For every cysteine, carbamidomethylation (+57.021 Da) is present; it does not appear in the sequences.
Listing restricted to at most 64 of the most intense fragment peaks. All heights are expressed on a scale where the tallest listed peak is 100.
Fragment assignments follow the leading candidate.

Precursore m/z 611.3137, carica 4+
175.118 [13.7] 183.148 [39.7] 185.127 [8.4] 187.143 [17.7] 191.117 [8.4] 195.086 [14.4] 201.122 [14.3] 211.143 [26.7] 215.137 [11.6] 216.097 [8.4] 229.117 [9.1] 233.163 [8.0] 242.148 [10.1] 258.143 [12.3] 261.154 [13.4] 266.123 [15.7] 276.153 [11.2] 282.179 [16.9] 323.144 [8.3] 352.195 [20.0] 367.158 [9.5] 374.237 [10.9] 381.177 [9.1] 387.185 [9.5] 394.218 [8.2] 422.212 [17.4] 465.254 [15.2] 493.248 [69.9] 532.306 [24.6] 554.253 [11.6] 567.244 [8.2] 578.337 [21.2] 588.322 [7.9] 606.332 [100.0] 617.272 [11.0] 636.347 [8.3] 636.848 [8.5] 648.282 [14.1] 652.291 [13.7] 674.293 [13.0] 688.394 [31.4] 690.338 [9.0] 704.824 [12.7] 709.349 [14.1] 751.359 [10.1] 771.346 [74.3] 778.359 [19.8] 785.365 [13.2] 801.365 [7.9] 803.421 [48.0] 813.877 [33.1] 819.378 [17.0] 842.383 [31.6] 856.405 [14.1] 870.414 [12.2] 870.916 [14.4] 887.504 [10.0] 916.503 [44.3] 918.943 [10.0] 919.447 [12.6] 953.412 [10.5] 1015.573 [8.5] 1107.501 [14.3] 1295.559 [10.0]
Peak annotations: 276.153 y2 +EK | 617.272 y5 +PDE | 674.293 y6 +G | 771.346 y7 +P | 842.383 y8 +A | 1107.501 y10 +HQ | 554.253 y10^2+ | 1295.559 y12 +GM | 648.282 y12^2+ | 704.824 y13^2+ +L | 778.359 y14^2+ +F | 813.877 y15^2+ +A | 870.414 y16^2+ +L | 918.943 y17^2+ +P | 195.086 b2 +GH | 266.123 b3 +A | 323.144 b4 +G | 422.212 b5 +V | 493.248 b6 +A | 606.332 b7 +L | 352.195 b8^2+ +P | 887.504 b10 +LA | 258.143 y2-18 | 387.185 y3-18 | 953.412 y9-17 | 588.322 b7-18 | 394.218 a5 | 465.254 a6 | 578.337 a7 | 183.148 int LP-28 | 185.127 int AL | 211.143 int LP | 282.179 int ALP | 367.158 int PGPD | 870.916 y16^2+ iso1 | 919.447 y17^2+ iso1
Putative peptide: GHAGVALPLAFLGMHQAPGPDEEK - high, 99%
Elemental formula: C109H168N30O32S; Theoretical neutral mass: 2441.2162 Da; Bonds covered: 17 of 23; Source protein: Ecm29 proteasome adaptor and scaffold (ECPAS, A0A671YEI5); Residues: 1466-1489; Organism: Sparus aurata; Measured neutral mass: 2441.226 Da; Order not shown by the fragments: G1-H2, G13-M14, H15-Q16, P20-E22, E23-K24

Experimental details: Species of origin: Sparus aurata. Recorded for this sample: material: skin mucus; treatment: hypoxia. The digestion used trypsin. Which instrument? Q Exactive.